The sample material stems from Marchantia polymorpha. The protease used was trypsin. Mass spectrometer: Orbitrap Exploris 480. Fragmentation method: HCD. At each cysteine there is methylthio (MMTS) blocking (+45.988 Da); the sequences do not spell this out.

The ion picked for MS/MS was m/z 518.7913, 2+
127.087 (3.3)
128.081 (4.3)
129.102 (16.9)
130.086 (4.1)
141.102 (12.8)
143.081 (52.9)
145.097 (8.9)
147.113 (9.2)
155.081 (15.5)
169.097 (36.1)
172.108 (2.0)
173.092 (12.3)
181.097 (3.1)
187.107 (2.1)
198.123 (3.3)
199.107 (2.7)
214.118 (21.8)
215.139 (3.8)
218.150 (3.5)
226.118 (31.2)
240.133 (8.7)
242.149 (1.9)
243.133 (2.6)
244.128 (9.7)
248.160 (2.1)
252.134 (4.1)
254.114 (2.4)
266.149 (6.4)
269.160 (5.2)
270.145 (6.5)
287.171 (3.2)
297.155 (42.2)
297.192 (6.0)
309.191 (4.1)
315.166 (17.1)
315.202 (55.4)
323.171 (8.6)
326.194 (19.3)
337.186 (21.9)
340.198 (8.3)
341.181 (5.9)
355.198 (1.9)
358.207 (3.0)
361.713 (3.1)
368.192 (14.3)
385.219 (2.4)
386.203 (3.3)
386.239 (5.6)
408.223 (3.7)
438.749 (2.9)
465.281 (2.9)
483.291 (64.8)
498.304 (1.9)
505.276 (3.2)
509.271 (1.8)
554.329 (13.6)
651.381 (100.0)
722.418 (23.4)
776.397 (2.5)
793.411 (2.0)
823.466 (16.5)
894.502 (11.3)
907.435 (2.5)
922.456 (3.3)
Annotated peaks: 147.113 y1, 218.150 y2, 315.202 y3, 386.239 y4, 483.291 y5, 554.329 y6, 651.381 y7, 326.194 y7²⁺, 722.418 y8, 361.713 y8²⁺, 823.466 y9, 894.502 y10, 143.081 b2, 214.118 b3, 315.166 b4, 386.203 b5, 129.102 y1-H2O, 130.086 y1-NH3, 297.192 y3-H2O, 438.749 y10-H2O²⁺, 297.155 b4-H2O, 368.192 b5-H2O, 287.171 a4, 358.207 a5, 141.102 AP-CO internal, 145.097 AT-CO internal, 155.081 AT-H2O internal, 169.097 AP internal, 173.092 AT internal, 226.118 AAT-H2O internal, 240.133 APA internal, 244.128 AAT internal, 252.134 TAP-H2O internal, 266.149 PAP internal, 270.145 TAP internal, 337.186 APAP internal, 341.181 ATAP internal, 505.276 PAPAPA internal
First choice: AAATAPAPAPAK [firm]
Modified residues: none
Elemental formula: C46H77N13O14
Mass error: -3.1 ppm
Bonds covered: 10 of 11
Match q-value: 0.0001
From protein: C2 NT-type domain-containing protein (AXG93_2884s1090, A0A176WNA3)
Location: 173-184
Order taken from the database: none